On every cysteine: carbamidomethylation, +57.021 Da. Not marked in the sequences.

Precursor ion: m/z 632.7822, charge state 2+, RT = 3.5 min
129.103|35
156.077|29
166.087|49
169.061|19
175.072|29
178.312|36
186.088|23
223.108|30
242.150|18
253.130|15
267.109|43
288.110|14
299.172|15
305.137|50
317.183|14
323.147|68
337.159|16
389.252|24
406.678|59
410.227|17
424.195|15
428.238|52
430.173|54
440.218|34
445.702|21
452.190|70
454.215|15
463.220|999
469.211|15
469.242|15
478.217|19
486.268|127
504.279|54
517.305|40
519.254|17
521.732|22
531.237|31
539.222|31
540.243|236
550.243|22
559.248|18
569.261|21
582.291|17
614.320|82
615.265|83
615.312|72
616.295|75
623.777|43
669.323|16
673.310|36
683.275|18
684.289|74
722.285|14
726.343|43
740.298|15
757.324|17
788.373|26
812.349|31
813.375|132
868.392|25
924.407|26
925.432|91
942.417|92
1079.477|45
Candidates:
1. GQHESGSGKSSGF (99%)
Mods: none; Monoisotopic mass: 1263.5480 Da; Mass error: +1.5 ppm; From protein: Filaggrin-2 (FLG2, Q5D862); Location: 975-987; Protein's organism: Homo sapiens
Labelled peaks: 540.243 y11++, 813.375 y9, 942.417 y10, 452.190 b4, 323.147 b3, 305.137 b3-H2O, 166.087 y1, 1079.477 y11, 726.343 y8, 623.777 parent-H2O++, 539.222 b5, 531.237 y11-H2O++, 223.108 y2, 924.407 y10-H2O, 868.392 b9, 186.088 b2, 521.732 b11++, 550.243 b12++, 478.217 b10++, 169.061 b2-NH3, 683.275 b7, 582.291 y6, 669.323 y7, 424.195 a4, 740.298 b8, 469.211 b10-H2O++, 722.285 b8-H2O

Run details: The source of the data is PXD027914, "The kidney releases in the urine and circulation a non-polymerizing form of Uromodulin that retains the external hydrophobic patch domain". The sample is from Homo sapiens. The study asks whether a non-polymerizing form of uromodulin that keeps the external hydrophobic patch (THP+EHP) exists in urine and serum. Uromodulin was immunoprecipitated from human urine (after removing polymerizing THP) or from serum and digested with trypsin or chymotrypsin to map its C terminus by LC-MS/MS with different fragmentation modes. The digest was prepared with chymotrypsin. The peptide ions were fragmented by HCD.